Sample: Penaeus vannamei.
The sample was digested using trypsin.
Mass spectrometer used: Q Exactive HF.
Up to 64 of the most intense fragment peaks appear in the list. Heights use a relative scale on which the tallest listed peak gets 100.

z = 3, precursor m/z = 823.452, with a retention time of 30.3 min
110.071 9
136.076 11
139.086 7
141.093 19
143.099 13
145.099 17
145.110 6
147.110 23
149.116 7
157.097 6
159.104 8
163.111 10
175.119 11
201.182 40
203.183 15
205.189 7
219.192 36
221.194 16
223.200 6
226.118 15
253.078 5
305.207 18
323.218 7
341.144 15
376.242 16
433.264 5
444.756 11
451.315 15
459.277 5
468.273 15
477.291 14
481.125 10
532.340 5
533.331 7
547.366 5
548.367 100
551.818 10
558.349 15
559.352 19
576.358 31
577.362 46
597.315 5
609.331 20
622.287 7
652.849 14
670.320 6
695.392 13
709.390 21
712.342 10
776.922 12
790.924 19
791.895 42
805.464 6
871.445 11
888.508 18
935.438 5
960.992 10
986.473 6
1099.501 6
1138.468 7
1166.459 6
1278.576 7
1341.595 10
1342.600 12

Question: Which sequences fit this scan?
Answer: [+304.2054]-YSK[+304.2054]DDSLYPQDPK[+304.2054]
Probability correct: 99%
Runners-up: none

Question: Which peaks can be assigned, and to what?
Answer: 451.315 (y1), 548.367 (y2), 888.508 (y5), 444.756 (y5++), 468.273 (b1), 551.818 (b4++), 609.331 (b5++), 652.849 (b6++), 709.390 (b7++), 790.924 (b8++), 960.992 (b11++), 341.144 (PQD internal), 136.076 (Imm-Y)

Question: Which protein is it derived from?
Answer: GST (Mitochondrion) (C7M84_014565, A0A3R7SMK5), residues 130 to 142; it is shared, with other genes numbering 2.

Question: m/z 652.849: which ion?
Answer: The ion b6++ gives the peak at m/z 652.849; it corresponds to the first 6 residues (YSKDDS), charge 2+.

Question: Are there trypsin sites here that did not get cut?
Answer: 1 altogether: after K3.

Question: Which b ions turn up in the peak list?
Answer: b1, b4, b5, b6, b7, b8 and b11.